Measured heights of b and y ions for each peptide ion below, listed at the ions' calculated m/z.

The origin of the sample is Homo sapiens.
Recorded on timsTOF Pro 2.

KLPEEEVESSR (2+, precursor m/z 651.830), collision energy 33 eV
339.239 38 b3
349.183 22 y3
478.226 9 y4
577.294 47 y5
706.337 31 y6
726.367 15 b6
825.435 25 b7
835.379 53 y7
954.478 21 b8
964.422 49 y8
1061.475 100 y9
1174.559 16 y10

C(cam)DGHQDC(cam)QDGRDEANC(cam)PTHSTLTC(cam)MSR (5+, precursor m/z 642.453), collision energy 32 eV
262.151 28 y2
299.606 100 b5^2
393.191 41 y3
470.145 42 b4
546.750 35 y9^2
553.222 47 y4
597.274 35 y10^2
598.204 55 b5
645.800 45 y11^2
654.270 78 y5
665.238 48 b11^2
725.815 37 y12^2
767.354 26 y6
782.837 38 y13^2
822.792 54 b14^2
868.402 43 y7
879.813 47 b15^2
955.434 92 y8
1092.492 29 y9
1116.347 41 b9
1290.593 35 y11
1408.529 5 b24^2

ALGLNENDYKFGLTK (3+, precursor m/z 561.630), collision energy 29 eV
242.150 33 b3
361.245 40 y3
418.266 57 y4
543.285 51 y9^2
565.334 59 y5
607.806 45 y10^2
664.828 100 y11^2
693.429 25 y6
721.370 56 y12^2
749.880 60 y13^2
806.422 47 y14^2
856.493 38 y7
971.520 38 y8
1085.563 24 y9
1214.605 23 y10
1328.648 23 y11

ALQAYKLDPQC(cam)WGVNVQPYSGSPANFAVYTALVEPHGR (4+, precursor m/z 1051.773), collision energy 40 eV
466.252 41 y4
490.270 6 y9^2
595.295 65 y5
621.336 39 y11^2
644.821 54 b11^2
694.363 66 y6
737.861 9 b12^2
766.372 100 b13^2
788.466 50 b7
807.447 68 y7
815.906 84 b14^2
872.927 40 b15^2
878.484 61 y8
903.493 40 b8
922.462 39 b16^2
943.481 40 y18^2
979.532 55 y9
986.491 59 b17^2
986.997 83 y19^2
1068.529 42 y20^2
1117.055 67 y21^2
1142.595 17 y10
1181.085 73 y22^2
1230.619 42 y23^2
1232.092 72 b22^2
1241.664 19 y11
1280.618 41 b23^2
1287.640 46 y24^2
1288.635 35 b11
1312.701 73 y12

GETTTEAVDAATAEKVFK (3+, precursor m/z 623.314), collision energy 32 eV
288.119 14 b3
294.181 23 y2
361.216 18 y6^2
389.167 7 b4
393.250 16 y3
411.740 24 y7^2
447.258 26 y8^2
482.777 24 y9^2
490.214 11 b5
521.345 34 y4
540.290 40 y10^2
589.824 27 y11^2
619.257 8 b6
625.343 71 y12^2
650.387 51 y5
689.864 53 y13^2
690.294 8 b7
721.424 72 y6
738.347 2 b15^2
740.388 65 y14^2
789.362 5 b8
790.912 39 y15^2
822.472 100 y7
841.436 38 y16^2
861.415 4 b17^2
893.509 66 y8
904.389 9 b9
964.546 61 y9
975.427 2 b10
1079.573 80 y10
1178.642 9 y11
1249.679 24 y12
1378.721 4 y13
1479.769 3 y14